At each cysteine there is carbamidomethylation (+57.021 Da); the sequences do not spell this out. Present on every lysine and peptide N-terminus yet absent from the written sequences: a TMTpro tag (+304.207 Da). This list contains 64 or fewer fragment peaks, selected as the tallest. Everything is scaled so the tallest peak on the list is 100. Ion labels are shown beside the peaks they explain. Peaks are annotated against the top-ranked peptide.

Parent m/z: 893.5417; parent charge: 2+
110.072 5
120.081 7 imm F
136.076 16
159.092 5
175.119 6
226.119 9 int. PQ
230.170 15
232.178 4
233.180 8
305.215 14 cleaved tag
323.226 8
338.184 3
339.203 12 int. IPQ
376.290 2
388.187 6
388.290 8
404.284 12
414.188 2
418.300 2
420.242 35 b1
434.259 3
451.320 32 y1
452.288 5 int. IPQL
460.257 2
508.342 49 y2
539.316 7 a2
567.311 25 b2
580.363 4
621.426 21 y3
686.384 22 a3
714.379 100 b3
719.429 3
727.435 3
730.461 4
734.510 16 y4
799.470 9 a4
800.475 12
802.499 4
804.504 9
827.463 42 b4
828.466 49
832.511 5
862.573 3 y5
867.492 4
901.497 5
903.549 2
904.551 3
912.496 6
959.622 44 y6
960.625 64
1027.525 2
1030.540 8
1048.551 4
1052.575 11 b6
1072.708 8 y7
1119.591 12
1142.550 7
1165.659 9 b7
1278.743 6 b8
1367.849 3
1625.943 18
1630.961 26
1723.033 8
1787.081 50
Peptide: DFFIPQLIGK 0.99
Elemental formula: C74[13C]14H138N14[15N]4O20
Explained intensity: 53%
Backbone bonds with an ion: 9 of 9
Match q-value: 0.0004
Organism: Python bivittatus
Observed mass: 1785.069 Da

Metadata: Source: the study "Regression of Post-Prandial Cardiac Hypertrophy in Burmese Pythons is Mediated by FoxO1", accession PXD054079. The specimen is from Python bivittatus. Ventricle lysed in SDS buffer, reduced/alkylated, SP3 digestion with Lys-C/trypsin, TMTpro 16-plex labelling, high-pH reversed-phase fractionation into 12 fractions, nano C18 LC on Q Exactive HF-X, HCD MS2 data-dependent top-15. Conditions of this sample: material: heart ventricle tissue; mixed: pooled feeding timepoints (TMT multiplex). Proteolytic enzyme: trypsin. Instrument used: Q Exactive HF-X. Peaks come from MaxQuant's processed lists, in which most multiply charged fragments are given as 1+.